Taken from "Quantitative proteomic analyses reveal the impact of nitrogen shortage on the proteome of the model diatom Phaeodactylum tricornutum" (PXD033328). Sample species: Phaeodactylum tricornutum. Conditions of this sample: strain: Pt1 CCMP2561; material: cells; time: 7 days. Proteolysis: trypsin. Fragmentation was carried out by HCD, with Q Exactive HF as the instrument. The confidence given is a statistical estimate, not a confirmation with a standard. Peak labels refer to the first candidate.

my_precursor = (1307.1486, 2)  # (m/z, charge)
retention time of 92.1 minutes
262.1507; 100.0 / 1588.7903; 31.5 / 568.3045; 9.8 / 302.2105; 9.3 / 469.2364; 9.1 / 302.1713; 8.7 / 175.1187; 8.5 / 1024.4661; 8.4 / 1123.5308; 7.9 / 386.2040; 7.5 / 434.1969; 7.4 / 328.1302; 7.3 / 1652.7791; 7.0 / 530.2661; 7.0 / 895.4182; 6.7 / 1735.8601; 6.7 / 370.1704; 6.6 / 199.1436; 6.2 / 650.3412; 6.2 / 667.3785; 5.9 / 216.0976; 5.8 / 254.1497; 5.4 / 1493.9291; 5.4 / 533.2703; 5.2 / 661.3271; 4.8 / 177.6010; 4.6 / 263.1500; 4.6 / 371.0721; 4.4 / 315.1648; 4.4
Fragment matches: 175.1187 [y1], 199.1436 [b2], 216.0976 [int(NT)], 262.1507 [y2], 315.1648 [int(VNT)], 386.2040 [int(VNTA)], 434.1969 [y4], 530.2661 [int(PM(+15.99)TAL)], 533.2703 [y5], 568.3045 [b6-H2O], 661.3271 [y6], 667.3785 [b7-H2O], 895.4182 [y8], 1024.4661 [y9], 1123.5308 [y10], 1588.7903 [y15-CH4SO], 1652.7791 [y15], 1735.8601 [y16-CH4SO]
Peptide call: VVNTATVEFPM(+15.99)TALVEAYQVGN(+0.98)SR
How sure: very likely
Mods: oxidation on M11 and deamidation on N22
Mass error: +1.3 ppm
Share of listed intensity explained: 77%
Residues whose order the peaks leave open: N3-F9, P10-L14, A17-Y18, G21-N22